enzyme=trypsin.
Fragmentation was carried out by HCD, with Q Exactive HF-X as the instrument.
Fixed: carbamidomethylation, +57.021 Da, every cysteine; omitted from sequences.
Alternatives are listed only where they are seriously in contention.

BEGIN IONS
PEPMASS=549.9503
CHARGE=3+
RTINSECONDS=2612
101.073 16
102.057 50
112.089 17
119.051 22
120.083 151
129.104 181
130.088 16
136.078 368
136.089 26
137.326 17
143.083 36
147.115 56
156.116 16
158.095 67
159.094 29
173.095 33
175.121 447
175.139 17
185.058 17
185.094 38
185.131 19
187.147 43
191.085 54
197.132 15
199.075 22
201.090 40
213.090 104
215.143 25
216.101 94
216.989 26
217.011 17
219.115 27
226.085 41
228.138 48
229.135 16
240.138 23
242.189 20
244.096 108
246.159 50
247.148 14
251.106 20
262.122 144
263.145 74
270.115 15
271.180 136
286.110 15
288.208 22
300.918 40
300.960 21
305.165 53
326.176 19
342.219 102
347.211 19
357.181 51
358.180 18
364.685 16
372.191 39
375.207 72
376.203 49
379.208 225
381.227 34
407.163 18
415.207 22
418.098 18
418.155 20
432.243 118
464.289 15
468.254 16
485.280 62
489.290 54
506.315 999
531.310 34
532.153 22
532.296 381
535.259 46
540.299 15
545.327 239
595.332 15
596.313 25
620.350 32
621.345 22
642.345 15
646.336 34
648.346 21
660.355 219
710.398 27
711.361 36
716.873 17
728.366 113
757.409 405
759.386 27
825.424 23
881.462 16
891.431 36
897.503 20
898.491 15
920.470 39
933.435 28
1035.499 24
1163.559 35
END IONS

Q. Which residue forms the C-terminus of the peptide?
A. Arginine, R.

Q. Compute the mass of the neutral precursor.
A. The m/z less the proton mass (1.00728), all multiplied by 3, is 1646.829 Da.

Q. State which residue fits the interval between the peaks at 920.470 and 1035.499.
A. gap=115.029; residue=aspartate (D); residue mass=115.027

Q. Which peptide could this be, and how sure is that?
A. {"NEIKQDYPDLWAR": "99%"}

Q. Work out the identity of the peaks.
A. 101.073: Imm-Q, 102.057: Imm-E, 112.089: Imm-R-NH3, 136.078: Imm-Y, 158.095: y1-NH3+, 159.094: Imm-W, 175.121: y1+, 185.094: internal PD-CO, 213.090: internal PD, 216.101: a2+, 226.085: b2-H2O+, 229.135: y2-NH3+, 242.189: internal IK, 244.096: b2+, 246.159: y2+, 326.176: internal PDL, 357.181: b3+, 364.685: b6++, 372.191: internal KQD, 379.208: y6++, 407.163: internal QDY, 432.243: y3+, 468.254: b4-NH3+, 485.280: b4+, 535.259: internal KQDY, 545.327: y4+, 595.332: b5-H2O+, 596.313: b5-NH3+, 642.345: y5-H2O+, 646.336: y10++, 660.355: y5+, 728.366: b6+, 757.409: y6+, 891.431: b7+, 920.470: y7+, 1035.499: y8+, 1163.559: y9+

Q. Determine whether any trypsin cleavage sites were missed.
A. Missed cleavage count: 1; located after K4.

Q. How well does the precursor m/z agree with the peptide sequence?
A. Expected m/z 549.9424; deviation +14.4 ppm.

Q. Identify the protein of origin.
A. M24 family metallopeptidase (MX635_10255, A0AAW8RAT1, Carnobacterium divergens), residues 405 to 417 (not unique: other genes encoding it, 1).